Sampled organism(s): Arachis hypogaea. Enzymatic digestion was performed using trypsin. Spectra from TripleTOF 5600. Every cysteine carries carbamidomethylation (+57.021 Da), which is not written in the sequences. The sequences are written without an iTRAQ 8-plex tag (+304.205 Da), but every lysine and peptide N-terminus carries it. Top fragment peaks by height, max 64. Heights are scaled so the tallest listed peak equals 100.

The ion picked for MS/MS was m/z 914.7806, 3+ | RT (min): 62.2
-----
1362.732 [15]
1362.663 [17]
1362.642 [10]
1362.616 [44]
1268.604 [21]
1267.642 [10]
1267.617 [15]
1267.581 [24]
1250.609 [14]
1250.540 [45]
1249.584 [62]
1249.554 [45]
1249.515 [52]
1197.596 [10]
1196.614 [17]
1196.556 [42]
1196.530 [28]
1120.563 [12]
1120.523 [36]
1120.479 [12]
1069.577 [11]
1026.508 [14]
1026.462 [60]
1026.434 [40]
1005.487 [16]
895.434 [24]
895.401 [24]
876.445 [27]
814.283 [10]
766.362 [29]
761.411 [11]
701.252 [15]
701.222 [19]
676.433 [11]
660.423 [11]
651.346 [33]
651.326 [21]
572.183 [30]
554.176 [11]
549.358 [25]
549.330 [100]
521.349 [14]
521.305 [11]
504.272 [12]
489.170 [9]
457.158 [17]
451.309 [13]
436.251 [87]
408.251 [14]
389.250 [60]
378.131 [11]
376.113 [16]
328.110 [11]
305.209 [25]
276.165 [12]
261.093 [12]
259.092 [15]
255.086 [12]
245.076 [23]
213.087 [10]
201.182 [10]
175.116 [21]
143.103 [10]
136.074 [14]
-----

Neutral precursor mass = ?
Taking the proton mass 1.00728 off the m/z and then multiplying by 3 gives 2741.320 Da.

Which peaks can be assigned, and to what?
[(175.116, "y1 +R"), (276.165, "y2 +T"), (389.250, "y3 +L"), (504.272, "y4 +D"), (651.346, "y5 +F"), (766.362, "y6 +D"), (895.401, "y7 +E"), (1026.462, "y8 +M"), (1196.556, "y10 +GI"), (1267.581, "y11 +A"), (436.251, "b1 +M"), (549.330, "b2 +L"), (761.411, "b4 +PD"), (876.445, "b5 +D"), (1005.487, "b6 +E"), (1120.523, "b7 +D"), (1249.554, "b8 +E"), (1362.642, "b9 +L"), (1249.584, "y11-18"), (1362.663, "y12-18"), (408.251, "a1"), (521.349, "a2"), (213.087, "internal PD"), (245.076, "internal DE"), (328.110, "internal PDD"), (376.113, "internal MED"), (457.158, "internal PDDE"), (572.183, "internal PDDED"), (701.222, "internal PDDEDE"), (305.209, "whole tag")]

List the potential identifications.
MLPDDEDELLAGIMEDFDLTR
Confidence: 0.99
Alternative assignments: none

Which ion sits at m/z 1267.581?
m/z 1267.581 is labelled y11, which refers to the last 11 residues (AGIMEDFDLTR), charge 1+.

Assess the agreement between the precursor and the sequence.
+4.3 ppm, based on a calculated m/z of 914.7767.